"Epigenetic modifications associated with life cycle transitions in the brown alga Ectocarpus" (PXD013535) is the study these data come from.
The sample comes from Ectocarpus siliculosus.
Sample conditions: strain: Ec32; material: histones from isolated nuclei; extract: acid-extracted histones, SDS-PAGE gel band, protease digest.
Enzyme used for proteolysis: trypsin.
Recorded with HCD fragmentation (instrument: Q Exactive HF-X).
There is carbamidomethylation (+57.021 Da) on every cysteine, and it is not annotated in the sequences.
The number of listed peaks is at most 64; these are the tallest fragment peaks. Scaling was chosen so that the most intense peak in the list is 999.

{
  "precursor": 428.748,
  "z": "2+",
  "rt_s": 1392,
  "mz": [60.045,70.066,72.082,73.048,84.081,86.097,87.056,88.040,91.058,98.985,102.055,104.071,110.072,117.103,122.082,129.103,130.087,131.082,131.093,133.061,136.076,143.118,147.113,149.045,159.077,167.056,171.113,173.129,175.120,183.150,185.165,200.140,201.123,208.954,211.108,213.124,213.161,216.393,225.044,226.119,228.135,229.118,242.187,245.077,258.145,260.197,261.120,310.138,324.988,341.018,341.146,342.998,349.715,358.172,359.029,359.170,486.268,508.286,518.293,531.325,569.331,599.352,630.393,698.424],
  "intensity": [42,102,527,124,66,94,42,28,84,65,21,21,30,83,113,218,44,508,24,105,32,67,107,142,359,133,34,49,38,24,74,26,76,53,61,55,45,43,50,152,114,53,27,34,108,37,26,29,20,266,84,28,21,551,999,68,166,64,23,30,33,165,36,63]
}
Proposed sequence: SAVLKPQN (confidence 99%)
Molecular formula: C37H65N11O12; Calculated monoisotopic mass: 855.4814 Da; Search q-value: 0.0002; Protein match: YdbS-like PH domain-containing protein (Esi_0343_0032, D7FYG7); Location: 233-240; Taxon: Ectocarpus siliculosus; Order taken from the database: S1-A2
Marked peaks: 133.061 = y1, 261.120 = y2, 358.172 = y3, 486.268 = y4, 599.352 = y5, 698.424 = y6, 349.715 = y6^2, 159.077 = b2, 258.145 = b3, 341.146 = y3-NH3, 60.045 = a1, 131.082 = a2, 143.118 = internal AV-CO, 171.113 = internal AV, 185.165 = internal VL-CO, 213.161 = internal VL, 226.119 = internal PQ, 242.187 = internal LK, 70.066 = immonium P, 72.082 = immonium V, 84.081 = immonium K-NH3, 86.097 = immonium L/I, 87.056 = immonium N